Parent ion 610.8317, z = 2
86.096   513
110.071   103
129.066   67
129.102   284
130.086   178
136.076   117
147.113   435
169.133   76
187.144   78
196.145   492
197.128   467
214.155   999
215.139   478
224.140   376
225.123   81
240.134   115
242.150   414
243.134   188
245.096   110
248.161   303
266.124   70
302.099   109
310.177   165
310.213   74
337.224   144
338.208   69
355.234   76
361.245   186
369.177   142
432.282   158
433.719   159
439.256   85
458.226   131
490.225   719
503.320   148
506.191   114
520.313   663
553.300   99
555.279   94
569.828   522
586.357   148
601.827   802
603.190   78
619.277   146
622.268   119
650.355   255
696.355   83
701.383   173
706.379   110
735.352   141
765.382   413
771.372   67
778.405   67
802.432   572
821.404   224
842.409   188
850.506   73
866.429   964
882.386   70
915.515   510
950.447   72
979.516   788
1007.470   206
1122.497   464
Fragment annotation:
147.113 y1 +K
248.161 y2 +T
361.245 y3 +L
432.282 y4 +A
503.320 y5 +A
650.355 y6 +M[Oxidation]
765.382 y7 +D
866.429 y8 +T
433.719 y8^2
979.516 y9 +I
242.150 b2 +QI
355.234 b3 +I
129.102 y1-H2O
130.086 y1-NH3
586.357 y6-CH4SO
701.383 y7-CH4SO
802.432 y8-CH4SO
915.515 y9-CH4SO
224.140 b2-H2O
225.123 b2-NH3
337.224 b3-H2O
338.208 b3-NH3
439.256 b4-NH3
553.300 b5-H2O
771.372 b7-H2O
842.409 b8-H2O
214.155 a2
601.827 precursor-H2O^2
187.144 IT-CO internal
197.128 IT-H2O internal
215.139 IT internal
86.096 immonium L/I
Call: QIITDM[Oxidation]AALTK, 99%
Modifications: oxidation on M6; Formula: C52H93N13O18S; Theoretical neutral mass: 1219.6482 Da; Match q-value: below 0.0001; Observed mass: 1219.649 Da; Order not fixed by the main ion series: Q1-I2

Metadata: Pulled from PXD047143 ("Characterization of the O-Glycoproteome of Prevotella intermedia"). The origin of the sample is Prevotella intermedia ATCC 25611 = DSM 20706. The enzyme used for digestion was trypsin. Data acquired on Orbitrap Fusion Lumos.